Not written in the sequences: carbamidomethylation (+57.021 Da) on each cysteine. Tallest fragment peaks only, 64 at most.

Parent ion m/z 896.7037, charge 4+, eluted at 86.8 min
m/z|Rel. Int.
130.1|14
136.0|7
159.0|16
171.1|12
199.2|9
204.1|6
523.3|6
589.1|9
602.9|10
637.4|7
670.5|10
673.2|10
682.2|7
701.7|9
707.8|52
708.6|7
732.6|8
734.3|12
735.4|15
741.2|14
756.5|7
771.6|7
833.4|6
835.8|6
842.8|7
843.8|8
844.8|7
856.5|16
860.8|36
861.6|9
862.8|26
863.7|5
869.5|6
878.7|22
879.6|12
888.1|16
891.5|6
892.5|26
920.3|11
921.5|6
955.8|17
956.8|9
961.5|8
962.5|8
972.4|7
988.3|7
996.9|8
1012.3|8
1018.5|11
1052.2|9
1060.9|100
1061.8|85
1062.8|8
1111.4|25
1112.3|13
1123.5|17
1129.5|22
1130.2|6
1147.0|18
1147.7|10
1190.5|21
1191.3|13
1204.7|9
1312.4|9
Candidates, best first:
- TPPAGVFYQGWSATPIAN[Deamidated]GSLGHDIHHPRGDAKK | fairly high
Mods: deamidation on N18; Chemical formula: C161H239N47O47; Theoretical neutral mass: 3582.7756 Da; Bond coverage: 15 of 33; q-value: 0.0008
Ion assignments:
y1-NH3+	130.1
imm. Y	136.0
imm. W	159.0
a2+	171.1
b2+	199.2
b6+	523.3
b11++	602.9
y11++	637.4
b7+	670.5
y20+++	707.8
b14++	732.6
y13++	734.3
y7+	771.6
b8+	833.4
y24+++	856.5
y8-NH3+	891.5
p-H2O++++	892.5
y17++	920.3
y18++	955.8
b9+	961.5
y27+++	972.4
y19++	1012.3
b10+	1018.5
y20-H2O++	1052.2
y20++	1060.9
y21++	1111.4
y32+++	1129.5
y23++	1190.5
b11+	1204.7
y25++	1312.4

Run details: Digestion was done with trypsin. Mass spectrometer Orbitrap Fusion, fragmentation HCD. Fragments were measured at unit resolution, so match them within 0.5 m/z.